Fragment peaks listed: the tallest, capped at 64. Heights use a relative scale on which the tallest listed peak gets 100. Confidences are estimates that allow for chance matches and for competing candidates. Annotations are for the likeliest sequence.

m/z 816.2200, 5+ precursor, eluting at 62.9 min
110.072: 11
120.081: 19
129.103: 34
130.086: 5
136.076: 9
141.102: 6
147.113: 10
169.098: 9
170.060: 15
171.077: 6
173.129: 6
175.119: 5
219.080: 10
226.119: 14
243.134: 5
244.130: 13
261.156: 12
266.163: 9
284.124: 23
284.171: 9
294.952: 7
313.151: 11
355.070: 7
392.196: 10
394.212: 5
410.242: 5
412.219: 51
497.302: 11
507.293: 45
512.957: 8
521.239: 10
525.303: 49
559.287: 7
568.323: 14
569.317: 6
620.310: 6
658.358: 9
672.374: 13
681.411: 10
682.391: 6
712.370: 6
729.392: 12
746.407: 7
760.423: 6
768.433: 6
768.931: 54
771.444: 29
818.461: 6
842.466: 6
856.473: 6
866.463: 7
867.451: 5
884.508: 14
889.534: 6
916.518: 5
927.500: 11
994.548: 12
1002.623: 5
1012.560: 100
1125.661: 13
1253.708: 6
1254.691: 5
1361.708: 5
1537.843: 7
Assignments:
- 147.113: y(1) +K
- 284.171: y(2) +H
- 568.323: y(5) +ANV
- 681.411: y(6) +L
- 1012.560: y(9) +PSF
- 1125.661: y(10) +L
- 768.931: y(14)²⁺
- 512.957: y(14)³⁺
- 818.461: y(15)²⁺ +V
- 867.451: b(16)²⁺
- 129.103: y(1)-H2O
- 130.086: y(1)-NH3
- 266.163: y(2)-H2O
- 994.548: y(9)-H2O
- 760.423: y(14)-NH3²⁺
- 284.124: internal-PAD
- 412.219: internal-PADK
- 525.303: internal-PADKL
- 110.072: immonium H
- 120.081: immonium F
Candidate: C(cam)RKFGAQGSRLTGAGWGGC(cam)TVSM(ox)VPADKLPSFLANVHK
Probability: 0.60
Alternatives: none close

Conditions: Sample species: Homo sapiens. Fragmentation was carried out by HCD.